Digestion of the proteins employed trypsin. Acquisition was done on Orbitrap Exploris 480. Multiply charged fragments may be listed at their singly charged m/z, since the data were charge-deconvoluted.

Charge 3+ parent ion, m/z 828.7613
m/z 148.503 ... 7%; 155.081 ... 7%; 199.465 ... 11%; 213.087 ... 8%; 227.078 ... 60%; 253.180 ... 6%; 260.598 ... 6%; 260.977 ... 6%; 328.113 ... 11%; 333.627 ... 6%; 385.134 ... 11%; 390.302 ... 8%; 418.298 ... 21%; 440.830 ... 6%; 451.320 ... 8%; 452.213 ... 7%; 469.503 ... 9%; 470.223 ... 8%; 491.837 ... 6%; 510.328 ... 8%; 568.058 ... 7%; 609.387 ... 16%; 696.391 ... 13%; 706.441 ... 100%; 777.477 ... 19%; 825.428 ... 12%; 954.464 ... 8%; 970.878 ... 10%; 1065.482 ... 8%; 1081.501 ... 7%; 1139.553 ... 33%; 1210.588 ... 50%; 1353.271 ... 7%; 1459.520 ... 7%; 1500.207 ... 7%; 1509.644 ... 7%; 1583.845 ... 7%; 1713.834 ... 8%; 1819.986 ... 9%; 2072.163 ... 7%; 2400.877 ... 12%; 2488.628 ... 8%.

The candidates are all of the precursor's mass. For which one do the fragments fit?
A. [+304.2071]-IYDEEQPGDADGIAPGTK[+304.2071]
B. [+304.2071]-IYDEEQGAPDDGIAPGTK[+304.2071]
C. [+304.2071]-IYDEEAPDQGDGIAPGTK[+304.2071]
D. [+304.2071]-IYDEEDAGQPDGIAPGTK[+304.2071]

B
Matched b and y ions: 8 for A, 10 for B, 8 for C and 8 for D.

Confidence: very strong, 99%
Interpreted peaks: 706.441 y4+; 1210.588 b8+; 1139.553 b7+; 418.298 b1+; 777.477 y5+; 609.387 y3+; 696.391 b3+; 825.428 b4+; 328.113 PDD internal; 385.134 PDDG internal; 954.464 b5+; 390.302 a1+; 213.087 PD internal; 451.320 y1+; 155.081 PG internal